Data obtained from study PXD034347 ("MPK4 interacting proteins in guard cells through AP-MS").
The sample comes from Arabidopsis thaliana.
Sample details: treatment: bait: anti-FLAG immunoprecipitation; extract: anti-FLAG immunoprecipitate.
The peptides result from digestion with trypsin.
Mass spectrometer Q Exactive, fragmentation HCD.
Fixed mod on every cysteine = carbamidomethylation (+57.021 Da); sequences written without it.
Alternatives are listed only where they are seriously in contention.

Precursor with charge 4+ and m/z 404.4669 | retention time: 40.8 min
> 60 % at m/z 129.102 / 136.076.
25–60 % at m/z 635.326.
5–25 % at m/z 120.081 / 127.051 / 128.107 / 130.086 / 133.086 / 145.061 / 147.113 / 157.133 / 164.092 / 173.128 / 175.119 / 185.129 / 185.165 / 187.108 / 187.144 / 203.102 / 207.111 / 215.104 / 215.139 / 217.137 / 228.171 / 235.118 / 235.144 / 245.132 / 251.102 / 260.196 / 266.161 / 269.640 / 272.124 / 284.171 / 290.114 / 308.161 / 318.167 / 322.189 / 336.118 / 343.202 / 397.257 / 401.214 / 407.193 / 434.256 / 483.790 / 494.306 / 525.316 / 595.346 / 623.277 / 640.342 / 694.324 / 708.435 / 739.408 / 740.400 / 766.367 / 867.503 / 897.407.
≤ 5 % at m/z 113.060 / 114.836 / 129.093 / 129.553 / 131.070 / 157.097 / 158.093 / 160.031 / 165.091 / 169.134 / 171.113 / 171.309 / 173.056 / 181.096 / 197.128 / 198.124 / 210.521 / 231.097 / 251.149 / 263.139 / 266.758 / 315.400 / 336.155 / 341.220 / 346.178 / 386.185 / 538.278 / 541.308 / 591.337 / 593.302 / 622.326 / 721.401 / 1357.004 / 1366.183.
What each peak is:
y1+ +K: 147.113
y2+ +H: 284.171
y3+ +I: 397.257
y5+ +GA: 525.316
y6+ +N(+0.98): 640.342
y7+ +V: 739.408
y8+ +K: 867.503
y8++: 434.256
y9++ +V: 483.790
y10++ +D: 541.308
b2+ +VG: 157.097
b3+ +D: 272.124
y1-NH3+: 130.086
y2-H2O+: 266.161
a2+: 129.102
int. AIH: 322.189
int. GDY: 336.118
imm Y: 136.076
First choice: VGDYVDVKVN(+0.98)GAIHK, probability 99%
Chemical formula: C72H115N19O23
Monoisotopic mass: 1613.8413 Da
Intensity explained: 38%
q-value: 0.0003
Precursor neutral mass: 1613.838 Da
Residues the ladder does not order: V1-G2, Y4-V5, G11-A12